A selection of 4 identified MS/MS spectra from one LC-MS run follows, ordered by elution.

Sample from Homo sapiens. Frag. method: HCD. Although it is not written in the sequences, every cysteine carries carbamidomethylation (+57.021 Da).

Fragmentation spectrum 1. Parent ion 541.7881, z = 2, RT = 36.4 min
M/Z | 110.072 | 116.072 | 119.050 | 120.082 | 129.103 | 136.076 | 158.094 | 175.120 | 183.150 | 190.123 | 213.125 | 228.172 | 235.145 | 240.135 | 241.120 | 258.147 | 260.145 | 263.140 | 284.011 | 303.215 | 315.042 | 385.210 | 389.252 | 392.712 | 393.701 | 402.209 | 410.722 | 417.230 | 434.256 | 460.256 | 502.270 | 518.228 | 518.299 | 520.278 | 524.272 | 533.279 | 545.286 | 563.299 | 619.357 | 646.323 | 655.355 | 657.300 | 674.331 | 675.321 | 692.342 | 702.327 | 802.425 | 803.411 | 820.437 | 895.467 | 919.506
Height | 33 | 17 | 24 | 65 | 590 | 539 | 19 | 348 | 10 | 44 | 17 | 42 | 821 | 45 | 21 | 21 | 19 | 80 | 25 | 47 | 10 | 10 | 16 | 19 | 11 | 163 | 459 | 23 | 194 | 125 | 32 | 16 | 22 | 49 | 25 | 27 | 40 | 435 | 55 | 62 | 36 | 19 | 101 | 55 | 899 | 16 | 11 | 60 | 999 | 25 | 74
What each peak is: {"820.437": "y6", "692.342": "y5", "235.145": "a2", "136.076": "Y immonium", "410.722": "y6^2", "563.299": "y4", "175.120": "y1", "434.256": "y3", "402.209": "y6-NH3^2", "460.256": "y7^2", "674.331": "y5-H2O", "263.140": "b2", "919.506": "y7", "803.411": "y6-NH3", "675.321": "y5-NH3", "520.278": "b4", "303.215": "y2", "240.135": "int. KE-H2O", "228.172": "int. VK", "545.286": "y4-H2O", "502.270": "b4-H2O", "533.279": "precursor-NH3^2", "417.230": "y3-NH3", "258.147": "int. KE", "260.145": "int. MK", "158.094": "y1-NH3", "518.228": "int. KEEM", "802.425": "y6-H2O"}
Leading candidate: YVKEEMKR
Reliability: confident, 99%
Formula: C47H79N13O14S
Error: +2.4 ppm
Matched intensity: 83%
Bond coverage: 7 of 7
Neutral mass: 1081.562 Da
Order not shown by the fragments: none

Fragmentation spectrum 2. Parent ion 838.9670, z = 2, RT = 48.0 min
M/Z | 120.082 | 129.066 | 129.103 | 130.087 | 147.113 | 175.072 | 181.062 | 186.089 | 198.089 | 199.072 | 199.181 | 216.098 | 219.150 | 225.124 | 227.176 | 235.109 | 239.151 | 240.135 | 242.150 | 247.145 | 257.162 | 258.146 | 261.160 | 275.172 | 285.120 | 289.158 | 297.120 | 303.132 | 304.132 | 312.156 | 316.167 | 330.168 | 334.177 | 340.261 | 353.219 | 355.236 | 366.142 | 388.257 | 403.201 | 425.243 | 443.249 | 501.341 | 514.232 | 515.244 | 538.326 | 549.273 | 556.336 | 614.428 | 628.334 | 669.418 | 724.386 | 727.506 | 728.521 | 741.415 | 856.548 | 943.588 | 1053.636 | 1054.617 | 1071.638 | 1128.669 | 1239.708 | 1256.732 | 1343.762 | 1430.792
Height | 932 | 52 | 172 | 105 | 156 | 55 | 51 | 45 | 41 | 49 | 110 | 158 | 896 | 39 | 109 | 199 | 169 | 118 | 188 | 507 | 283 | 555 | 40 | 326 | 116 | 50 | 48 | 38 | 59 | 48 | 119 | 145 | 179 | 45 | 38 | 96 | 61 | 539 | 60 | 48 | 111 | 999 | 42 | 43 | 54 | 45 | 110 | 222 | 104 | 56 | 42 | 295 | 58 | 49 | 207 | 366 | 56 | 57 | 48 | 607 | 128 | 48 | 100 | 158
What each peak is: {"501.341": "y4", "120.082": "F immonium", "219.150": "a2", "1128.669": "y10", "258.146": "y2-NH3", "388.257": "y3", "247.145": "b2", "943.588": "y8", "275.172": "y2", "727.506": "y6", "257.162": "y2-H2O", "614.428": "y5", "856.548": "y7", "235.109": "int. FS", "242.150": "int. LQ", "334.177": "b3", "129.103": "y1-H2O", "216.098": "int. SQ", "1430.792": "y13", "147.113": "y1", "330.168": "int. SEL", "1239.708": "y11-NH3", "316.167": "b3-H2O", "285.120": "int. SSQ-H2O", "443.249": "int. SELI", "199.181": "int. LI-CO", "227.176": "int. LI", "130.087": "y1-NH3", "1343.762": "y12", "355.236": "int. LLQ", "403.201": "b4-H2O", "1054.617": "y9-NH3", "1053.636": "y9-H2O", "175.072": "int. SS", "1256.732": "y11", "312.156": "int. SEL-H2O", "1071.638": "y9", "549.273": "b5", "186.089": "int. QG", "340.261": "int. LIL", "198.089": "int. SQ-H2O", "303.132": "int. SSQ"}
Leading candidate: VFSSQGQSELILLQK
Reliability: confident, 99%
Formula: C75H125N19O24
Error: +3.0 ppm
Matched intensity: 88%
Bond coverage: 13 of 14
Neutral mass: 1675.919 Da
Order not shown by the fragments: V1-F2

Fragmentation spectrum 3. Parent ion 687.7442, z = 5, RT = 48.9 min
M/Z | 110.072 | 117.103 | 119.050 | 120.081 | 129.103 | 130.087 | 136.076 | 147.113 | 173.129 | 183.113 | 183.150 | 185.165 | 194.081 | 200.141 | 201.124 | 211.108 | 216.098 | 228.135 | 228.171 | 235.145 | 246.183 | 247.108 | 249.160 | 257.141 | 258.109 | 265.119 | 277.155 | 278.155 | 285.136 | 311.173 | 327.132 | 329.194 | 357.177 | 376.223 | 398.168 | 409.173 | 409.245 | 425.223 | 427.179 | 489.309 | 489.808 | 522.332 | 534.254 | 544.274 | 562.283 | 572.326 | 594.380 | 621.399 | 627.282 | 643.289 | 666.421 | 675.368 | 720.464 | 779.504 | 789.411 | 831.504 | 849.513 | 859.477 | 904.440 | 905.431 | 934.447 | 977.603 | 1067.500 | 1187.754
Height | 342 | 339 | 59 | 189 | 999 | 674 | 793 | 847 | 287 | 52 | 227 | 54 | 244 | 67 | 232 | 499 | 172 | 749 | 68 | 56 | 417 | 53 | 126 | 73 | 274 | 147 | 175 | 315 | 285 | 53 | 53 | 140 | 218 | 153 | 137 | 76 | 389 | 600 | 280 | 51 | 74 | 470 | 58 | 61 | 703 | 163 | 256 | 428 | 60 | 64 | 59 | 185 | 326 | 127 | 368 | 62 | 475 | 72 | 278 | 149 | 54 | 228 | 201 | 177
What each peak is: {"129.103": "y1-H2O", "147.113": "y1", "136.076": "Y immonium", "562.283": "y4", "130.087": "y1-NH3", "425.223": "y3", "789.411": "y6", "110.072": "H immonium", "278.155": "y2", "904.440": "y7", "1067.500": "y8", "120.081": "F immonium", "675.368": "y5", "544.274": "y4-H2O", "534.254": "y8^2"}
Leading candidate: [+43.0058]-AFTTQGQSELTLLLKIQEYCYDNIHFMK
Reliability: fairly confident, 90%
Formula: C154H236N38O47S2
Error: +4.6 ppm
Matched intensity: 41%
Bond coverage: 8 of 27
Neutral mass: 3433.685 Da
Order not shown by the fragments: A1-C20

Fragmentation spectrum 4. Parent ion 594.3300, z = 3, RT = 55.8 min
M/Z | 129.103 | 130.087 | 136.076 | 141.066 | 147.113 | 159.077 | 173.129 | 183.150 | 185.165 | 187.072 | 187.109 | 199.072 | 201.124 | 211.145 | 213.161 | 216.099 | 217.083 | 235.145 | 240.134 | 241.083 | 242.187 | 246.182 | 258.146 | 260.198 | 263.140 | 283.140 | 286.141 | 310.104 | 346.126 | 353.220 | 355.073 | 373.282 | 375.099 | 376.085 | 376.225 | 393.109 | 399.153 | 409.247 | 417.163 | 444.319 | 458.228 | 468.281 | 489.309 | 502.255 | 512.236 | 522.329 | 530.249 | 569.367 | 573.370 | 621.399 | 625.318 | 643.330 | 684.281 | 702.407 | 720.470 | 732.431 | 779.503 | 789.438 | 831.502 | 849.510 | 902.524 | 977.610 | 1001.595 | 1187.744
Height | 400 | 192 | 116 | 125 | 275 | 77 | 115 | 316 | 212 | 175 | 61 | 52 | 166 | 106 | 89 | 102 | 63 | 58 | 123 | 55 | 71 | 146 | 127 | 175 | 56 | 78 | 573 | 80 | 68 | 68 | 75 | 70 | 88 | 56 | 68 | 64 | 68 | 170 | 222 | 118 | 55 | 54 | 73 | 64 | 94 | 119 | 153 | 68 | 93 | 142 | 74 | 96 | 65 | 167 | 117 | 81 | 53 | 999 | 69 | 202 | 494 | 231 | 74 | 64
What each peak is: {"789.438": "y7", "286.141": "int. ADV", "902.524": "y8", "129.103": "y1-H2O", "147.113": "y1", "417.163": "int. SEEA", "130.087": "y1-NH3", "260.198": "y2", "702.407": "y6", "444.319": "y4", "136.076": "Y immonium", "573.370": "y5", "1001.595": "y9", "242.187": "y2-H2O", "373.282": "y3", "346.126": "int. SEE"}
Leading candidate: [+42.0106]-LFYKADVLSEEAILK
Reliability: confident, 99%
Formula: C84H133N17O25
Error: +1.3 ppm
Matched intensity: 46%
Bond coverage: 9 of 14
Neutral mass: 1779.968 Da
Order not shown by the fragments: L1-D6